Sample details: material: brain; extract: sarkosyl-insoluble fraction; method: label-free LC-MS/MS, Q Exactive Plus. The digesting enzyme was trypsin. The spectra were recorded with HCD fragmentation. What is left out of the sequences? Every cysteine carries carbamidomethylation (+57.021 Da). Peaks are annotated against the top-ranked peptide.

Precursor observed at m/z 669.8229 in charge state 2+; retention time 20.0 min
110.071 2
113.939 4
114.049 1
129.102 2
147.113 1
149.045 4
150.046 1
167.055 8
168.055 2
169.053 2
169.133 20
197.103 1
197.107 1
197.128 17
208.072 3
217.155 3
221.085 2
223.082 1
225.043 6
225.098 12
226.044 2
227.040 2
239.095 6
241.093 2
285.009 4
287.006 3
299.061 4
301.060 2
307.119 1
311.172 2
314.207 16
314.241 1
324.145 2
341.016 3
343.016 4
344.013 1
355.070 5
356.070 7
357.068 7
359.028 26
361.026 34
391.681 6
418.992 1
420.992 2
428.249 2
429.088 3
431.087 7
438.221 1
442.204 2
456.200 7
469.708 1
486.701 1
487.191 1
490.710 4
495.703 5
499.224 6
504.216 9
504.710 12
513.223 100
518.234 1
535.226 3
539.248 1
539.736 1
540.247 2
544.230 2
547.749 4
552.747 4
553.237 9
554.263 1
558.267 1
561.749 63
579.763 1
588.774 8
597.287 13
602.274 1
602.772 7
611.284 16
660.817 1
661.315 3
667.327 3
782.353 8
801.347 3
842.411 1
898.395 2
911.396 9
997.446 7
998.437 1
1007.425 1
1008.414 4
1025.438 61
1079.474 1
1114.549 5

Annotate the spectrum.
110.071 [immonium H], 169.133 [int PV-CO], 197.103 [a2], 197.128 [int PV], 217.155 [y2], 225.098 [b2], 311.172 [int NPV], 314.207 [y3], 391.681 [b7++], 428.249 [y4], 438.221 [b4], 456.200 [b8++], 504.216 [b9-H2O++], 504.710 [b9-NH3++], 513.223 [b9++], 552.747 [b10-H2O++], 553.237 [b10-NH3++], 561.749 [b10++], 602.274 [b11-H2O++], 602.772 [b11-NH3++], 611.284 [b11++], 660.817 [precursor-H2O++], 661.315 [precursor-NH3++], 667.327 [b6], 782.353 [b7], 911.396 [b8], 997.446 [a9], 1007.425 [b9-H2O], 1008.414 [b9-NH3], 1025.438 [b9], 1114.549 [y10]

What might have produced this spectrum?
1) SHGRTQDENPVV, probability 99%

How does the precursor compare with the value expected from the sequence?
The calculated m/z comes out at 669.8235, for an error of -0.9 ppm.